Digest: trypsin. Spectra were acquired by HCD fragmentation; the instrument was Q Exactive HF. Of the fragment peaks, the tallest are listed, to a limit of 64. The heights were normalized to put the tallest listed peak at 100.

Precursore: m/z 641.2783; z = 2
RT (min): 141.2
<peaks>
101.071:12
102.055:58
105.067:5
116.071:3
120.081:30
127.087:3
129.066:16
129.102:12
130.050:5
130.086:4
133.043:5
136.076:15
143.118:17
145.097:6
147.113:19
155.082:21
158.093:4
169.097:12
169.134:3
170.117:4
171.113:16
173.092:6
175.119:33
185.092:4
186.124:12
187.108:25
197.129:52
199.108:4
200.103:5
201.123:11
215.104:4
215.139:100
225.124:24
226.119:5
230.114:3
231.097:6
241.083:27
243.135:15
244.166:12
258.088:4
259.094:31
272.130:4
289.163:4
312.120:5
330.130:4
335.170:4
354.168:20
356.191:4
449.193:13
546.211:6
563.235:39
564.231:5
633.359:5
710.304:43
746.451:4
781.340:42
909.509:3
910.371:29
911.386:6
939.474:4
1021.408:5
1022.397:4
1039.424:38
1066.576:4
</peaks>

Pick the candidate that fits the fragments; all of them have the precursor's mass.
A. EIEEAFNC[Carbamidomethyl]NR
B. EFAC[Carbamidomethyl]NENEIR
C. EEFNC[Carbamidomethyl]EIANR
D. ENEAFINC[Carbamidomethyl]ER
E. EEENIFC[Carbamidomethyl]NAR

It's A: EIEEAFNC[Carbamidomethyl]NR.

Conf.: near certain, 99%
Annotation:
a(1): 102.055
immonium F: 120.081
immonium C(cam): 133.043
y(1)-NH3: 158.093
y(1): 175.119
a(2): 215.139
b(2)-H2O: 225.124
EE-CO internal: 231.097
EE-H2O internal: 241.083
b(2): 243.135
EE internal: 259.094
y(2): 289.163
EEA-H2O internal: 312.120
EEA internal: 330.130
b(3)-H2O: 354.168
y(3): 449.193
y(4)-NH3: 546.211
y(4): 563.235
y(5): 710.304
y(6): 781.340
y(8)-H2O: 1021.408
y(8)-NH3: 1022.397
y(8): 1039.424